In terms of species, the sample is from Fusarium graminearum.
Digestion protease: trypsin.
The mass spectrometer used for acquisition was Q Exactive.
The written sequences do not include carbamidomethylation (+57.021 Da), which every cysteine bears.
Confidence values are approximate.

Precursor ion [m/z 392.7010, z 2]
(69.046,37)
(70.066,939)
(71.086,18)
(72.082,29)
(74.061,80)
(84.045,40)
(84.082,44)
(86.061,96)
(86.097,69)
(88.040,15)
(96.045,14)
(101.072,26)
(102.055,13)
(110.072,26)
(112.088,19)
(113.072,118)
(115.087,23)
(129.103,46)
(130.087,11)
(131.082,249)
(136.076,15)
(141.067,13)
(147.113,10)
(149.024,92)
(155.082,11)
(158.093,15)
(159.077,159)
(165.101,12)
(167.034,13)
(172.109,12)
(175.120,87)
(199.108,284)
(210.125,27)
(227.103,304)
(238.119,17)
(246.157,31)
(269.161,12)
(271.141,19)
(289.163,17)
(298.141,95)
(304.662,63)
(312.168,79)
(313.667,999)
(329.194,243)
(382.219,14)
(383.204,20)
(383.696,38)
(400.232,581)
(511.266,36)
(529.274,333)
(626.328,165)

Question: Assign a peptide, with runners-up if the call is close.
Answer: GTPEAPGR
Match probability: 0.99
Could also be: -

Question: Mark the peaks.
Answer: 70.066 immonium P; 74.061 immonium T; 84.045 immonium E-H2O; 102.055 immonium E; 112.088 immonium R-NH3; 131.082 a2; 141.067 b2-H2O; 155.082 int. PG; 158.093 y1-NH3; 159.077 b2; 175.120 y1; 199.108 int. TP; 227.103 int. PE; 238.119 b3-H2O; 298.141 int. PEA; 304.662 y6-H2O^2+; 312.168 y3-NH3; 313.667 y6^2+; 329.194 y3; 382.219 y4-H2O; 383.204 y4-NH3; 383.696 precursor-H2O^2+; 400.232 y4; 511.266 y5-H2O; 529.274 y5; 626.328 y6

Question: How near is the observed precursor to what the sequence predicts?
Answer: The theoretical value, m/z 392.7010, yields a relative error of -0.1 ppm.

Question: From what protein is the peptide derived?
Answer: glutathione-specific gamma-glutamylcyclotransferase (FUG_LOCUS431819, A0A4V6J9L6, Gibberella zeae), residues 70 to 77.